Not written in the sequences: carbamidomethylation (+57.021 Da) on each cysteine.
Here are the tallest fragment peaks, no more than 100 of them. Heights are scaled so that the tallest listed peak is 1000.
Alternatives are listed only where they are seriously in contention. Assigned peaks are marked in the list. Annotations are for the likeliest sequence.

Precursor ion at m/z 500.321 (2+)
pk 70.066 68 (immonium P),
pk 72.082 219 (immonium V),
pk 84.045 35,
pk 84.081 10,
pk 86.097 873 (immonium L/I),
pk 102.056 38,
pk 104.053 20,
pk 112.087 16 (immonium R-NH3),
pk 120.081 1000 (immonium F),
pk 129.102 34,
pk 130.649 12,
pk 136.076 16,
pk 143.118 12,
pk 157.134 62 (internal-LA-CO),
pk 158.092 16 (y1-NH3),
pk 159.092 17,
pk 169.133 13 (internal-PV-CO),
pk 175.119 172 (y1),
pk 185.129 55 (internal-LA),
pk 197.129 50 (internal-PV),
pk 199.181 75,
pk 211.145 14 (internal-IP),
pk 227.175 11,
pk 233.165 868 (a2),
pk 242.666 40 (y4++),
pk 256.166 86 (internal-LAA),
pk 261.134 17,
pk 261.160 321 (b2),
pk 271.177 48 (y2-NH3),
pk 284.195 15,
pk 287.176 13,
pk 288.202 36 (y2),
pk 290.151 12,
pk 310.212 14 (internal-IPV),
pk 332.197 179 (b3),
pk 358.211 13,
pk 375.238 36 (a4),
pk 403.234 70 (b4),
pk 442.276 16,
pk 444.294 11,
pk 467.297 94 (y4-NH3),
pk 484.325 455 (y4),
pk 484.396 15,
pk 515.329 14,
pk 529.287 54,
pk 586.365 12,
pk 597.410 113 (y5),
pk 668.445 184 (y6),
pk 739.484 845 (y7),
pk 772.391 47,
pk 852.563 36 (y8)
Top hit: FLAAIPVLR
Estimated confidence: 99%
Modified residues: none
Cleavages seen: 7 of 8
From protein: Glyoxalase/bleomycin resistance protein/dioxygenase (Pden_3863, A1B8T5)
Protein's organism: Paracoccus denitrificans
Precursor neutral mass: 998.627 Da
Order taken from the database: P6-V7

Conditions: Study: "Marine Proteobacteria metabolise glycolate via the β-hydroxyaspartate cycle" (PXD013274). Taxonomy: Paracoccus denitrificans PD1222. Proteolysis was carried out with trypsin. Which instrument? Q Exactive.